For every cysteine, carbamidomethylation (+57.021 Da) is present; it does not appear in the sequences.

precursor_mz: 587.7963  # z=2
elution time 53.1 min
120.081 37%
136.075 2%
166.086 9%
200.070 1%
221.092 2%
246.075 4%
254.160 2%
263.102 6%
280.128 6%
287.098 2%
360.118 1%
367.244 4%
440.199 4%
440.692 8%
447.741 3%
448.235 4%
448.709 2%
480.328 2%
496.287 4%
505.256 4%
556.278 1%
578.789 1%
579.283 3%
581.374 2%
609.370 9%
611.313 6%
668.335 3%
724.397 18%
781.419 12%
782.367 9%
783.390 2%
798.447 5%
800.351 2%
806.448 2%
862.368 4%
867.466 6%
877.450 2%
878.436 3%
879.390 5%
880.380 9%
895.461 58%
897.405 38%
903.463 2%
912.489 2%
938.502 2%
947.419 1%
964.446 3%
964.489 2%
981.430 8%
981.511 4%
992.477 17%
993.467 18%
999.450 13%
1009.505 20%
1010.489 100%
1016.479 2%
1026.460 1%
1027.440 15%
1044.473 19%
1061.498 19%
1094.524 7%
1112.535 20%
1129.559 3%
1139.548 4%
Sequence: IPRIEDGNNF (confidence 99%)
Modified residues: none
Calculated monoisotopic mass: 1173.5778 Da
Mass error: +0.2 ppm
Explained intensity: 48%
Backbone bonds with an ion: 9 of 9
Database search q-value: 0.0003
Stretches of unproven order: none
Peaks accounted for: 120.081 is F immonium, 166.086 is y1, 254.160 is internal-PR, 263.102 is y2-17, 280.128 is y2, 287.098 is internal-DGN, 367.244 is b3, 448.235 is b8^2, 480.328 is b4, 496.287 is internal-PRIE, 505.256 is b9^2, 578.789 is prec-18^2, 579.283 is prec-17^2, 581.374 is a5, 609.370 is b5, 611.313 is internal-PRIED, 668.335 is internal-PRIEDG, 724.397 is b6, 781.419 is b7, 867.466 is a8, 877.450 is b8-18, 878.436 is b8-17, 895.461 is b8, 947.419 is y8-17, 964.446 is y8, 981.511 is a9, 992.477 is b9-17, 1009.505 is b9, 1044.473 is y9-17, 1061.498 is y9

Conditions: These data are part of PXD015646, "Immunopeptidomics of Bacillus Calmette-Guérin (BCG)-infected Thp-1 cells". Conditions of this sample: organism: Homo sapiens infected with Mycobacterium bovis BCG; strain: THP-1; material: macrophage-like cells (PMA-differentiated); treatment: infection with BCG-GFP; extract: HLA class I-bound peptides (W6/32 immunoprecipitation); fraction: pooled odd HPLC fractions. Was there a digestion step? No, the peptides were measured without protease treatment. Instrument used: Orbitrap Fusion Lumos.